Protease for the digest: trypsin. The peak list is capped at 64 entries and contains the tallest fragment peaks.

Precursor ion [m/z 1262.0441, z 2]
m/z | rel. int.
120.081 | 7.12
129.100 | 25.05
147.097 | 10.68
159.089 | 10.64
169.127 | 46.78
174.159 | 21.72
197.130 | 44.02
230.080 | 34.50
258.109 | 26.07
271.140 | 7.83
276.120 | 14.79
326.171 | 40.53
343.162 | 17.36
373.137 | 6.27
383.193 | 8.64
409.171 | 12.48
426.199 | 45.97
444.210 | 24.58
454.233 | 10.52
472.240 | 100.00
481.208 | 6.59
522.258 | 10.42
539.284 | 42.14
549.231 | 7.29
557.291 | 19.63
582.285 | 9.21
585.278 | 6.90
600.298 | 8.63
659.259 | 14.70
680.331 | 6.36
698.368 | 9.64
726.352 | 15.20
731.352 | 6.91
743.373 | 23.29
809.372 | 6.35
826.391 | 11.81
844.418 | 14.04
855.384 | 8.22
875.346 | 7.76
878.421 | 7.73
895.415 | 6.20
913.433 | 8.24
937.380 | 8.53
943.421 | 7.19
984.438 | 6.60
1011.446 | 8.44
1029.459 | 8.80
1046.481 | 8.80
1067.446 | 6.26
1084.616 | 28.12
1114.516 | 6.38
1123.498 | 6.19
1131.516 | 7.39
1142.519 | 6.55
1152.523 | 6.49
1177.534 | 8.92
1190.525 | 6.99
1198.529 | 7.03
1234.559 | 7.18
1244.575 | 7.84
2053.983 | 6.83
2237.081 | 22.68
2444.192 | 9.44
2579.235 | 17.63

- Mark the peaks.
  276.120 y(3)
472.240 y(5)
600.298 y(6)
1029.459 y(10)
230.080 b(2)
343.162 b(3)
444.210 b(4)
557.291 b(5)
743.373 b(6)
844.418 b(7)
1046.481 b(9)
1177.534 b(10)
258.109 y(3)-H2O
454.233 y(5)-H2O
582.285 y(6)-H2O
1011.446 y(10)-H2O
426.199 b(4)-H2O
539.284 b(5)-H2O
726.352 b(6)-NH3
913.433 b(8)-H2O
197.130 internal PV
326.171 internal PVE
373.137 internal QED
383.193 internal PVEG
159.089 imm(W)

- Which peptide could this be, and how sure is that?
  * DNLTLWTSDMSETGQEDQPVEGA (0.99)

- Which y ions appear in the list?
  y3, y5, y6 and y10.

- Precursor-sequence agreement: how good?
  The deviation from the calculated m/z of 1262.0450 is -0.7 ppm.